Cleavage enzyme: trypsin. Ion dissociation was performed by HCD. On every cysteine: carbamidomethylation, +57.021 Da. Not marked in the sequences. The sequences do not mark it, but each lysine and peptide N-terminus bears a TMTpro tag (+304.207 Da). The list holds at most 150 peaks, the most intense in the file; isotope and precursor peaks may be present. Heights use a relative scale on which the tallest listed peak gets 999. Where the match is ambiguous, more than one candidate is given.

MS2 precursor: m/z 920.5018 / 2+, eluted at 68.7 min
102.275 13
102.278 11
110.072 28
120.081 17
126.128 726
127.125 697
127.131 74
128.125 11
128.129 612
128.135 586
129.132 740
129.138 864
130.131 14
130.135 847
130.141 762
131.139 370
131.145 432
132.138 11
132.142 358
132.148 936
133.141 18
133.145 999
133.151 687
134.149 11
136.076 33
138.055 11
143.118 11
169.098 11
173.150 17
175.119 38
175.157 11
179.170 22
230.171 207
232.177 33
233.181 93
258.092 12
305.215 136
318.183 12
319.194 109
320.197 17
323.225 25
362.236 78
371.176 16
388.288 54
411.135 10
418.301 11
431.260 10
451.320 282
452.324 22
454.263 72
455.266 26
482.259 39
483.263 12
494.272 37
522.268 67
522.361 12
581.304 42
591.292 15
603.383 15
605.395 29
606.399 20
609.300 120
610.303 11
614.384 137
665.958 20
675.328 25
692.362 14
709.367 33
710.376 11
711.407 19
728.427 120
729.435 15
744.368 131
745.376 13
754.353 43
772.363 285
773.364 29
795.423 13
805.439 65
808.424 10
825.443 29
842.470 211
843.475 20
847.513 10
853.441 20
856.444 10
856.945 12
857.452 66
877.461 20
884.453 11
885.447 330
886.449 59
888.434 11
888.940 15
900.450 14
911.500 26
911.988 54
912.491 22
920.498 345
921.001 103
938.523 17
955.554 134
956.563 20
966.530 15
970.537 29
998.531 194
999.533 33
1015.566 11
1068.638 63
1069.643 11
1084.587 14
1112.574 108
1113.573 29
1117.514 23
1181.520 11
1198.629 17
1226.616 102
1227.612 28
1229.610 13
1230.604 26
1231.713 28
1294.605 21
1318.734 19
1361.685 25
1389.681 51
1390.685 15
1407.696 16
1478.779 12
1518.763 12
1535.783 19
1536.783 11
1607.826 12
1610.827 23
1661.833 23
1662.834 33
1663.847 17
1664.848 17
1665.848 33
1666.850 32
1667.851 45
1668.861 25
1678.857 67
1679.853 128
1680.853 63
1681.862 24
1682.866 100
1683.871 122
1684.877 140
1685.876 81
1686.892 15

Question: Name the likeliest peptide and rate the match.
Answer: GCSYLLNNYK
Confidence in the match: high, 99%

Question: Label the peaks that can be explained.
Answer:
126.128  reporter
127.125  reporter
127.131  reporter
128.125  reporter
128.129  reporter
128.135  reporter
129.132  reporter
129.138  reporter
130.131  reporter
130.135  reporter
130.141  reporter
131.139  reporter
131.145  reporter
132.138  reporter
132.142  reporter
132.148  reporter
133.141  reporter
133.145  reporter
133.151  reporter
134.149  reporter
136.076  immonium Y
305.215  cleaved tag
362.236  b(1)
411.135  internal CSY
451.320  y(1)
452.324  y(1) isotope
494.272  a(2)
522.268  b(2)
581.304  a(3)
591.292  b(3)-H2O
609.300  b(3)
610.303  b(3) isotope
614.384  y(2)
711.407  y(3)-NH3
728.427  y(3)
729.435  y(3) isotope
744.368  a(4)
745.376  a(4) isotope
754.353  b(4)-H2O
772.363  b(4)
773.364  b(4) isotope
825.443  y(4)-NH3
842.470  y(4)
843.475  y(4) isotope
857.452  a(5)
885.447  b(5)
886.449  b(5) isotope
911.500  prec-H2O++
911.988  prec-NH3++
912.491  prec-NH3++ isotope
920.498  prec++
921.001  prec++ isotope
938.523  y(5)-NH3
955.554  y(5)
956.563  y(5) isotope
970.537  a(6)
998.531  b(6)
999.533  b(6) isotope
1068.638  y(6)
1069.643  y(6) isotope
1112.574  b(7)
1113.573  b(7) isotope
1198.629  a(8)
1226.616  b(8)
1227.612  b(8) isotope
1318.734  y(8)
1361.685  a(9)
1389.681  b(9)
1390.685  b(9) isotope

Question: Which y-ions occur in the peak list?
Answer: y1, y2, y3, y4, y5, y6 and y8.

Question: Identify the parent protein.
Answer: Dol-P-Man:Man(7)GlcNAc(2)-PP-Dol alpha-1,6-mannosyltransferase (ALG12, Q9BV10, Homo sapiens), residues 327 to 336.

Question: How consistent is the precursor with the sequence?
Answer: Theoretical m/z 920.4996; mass error +2.4 ppm.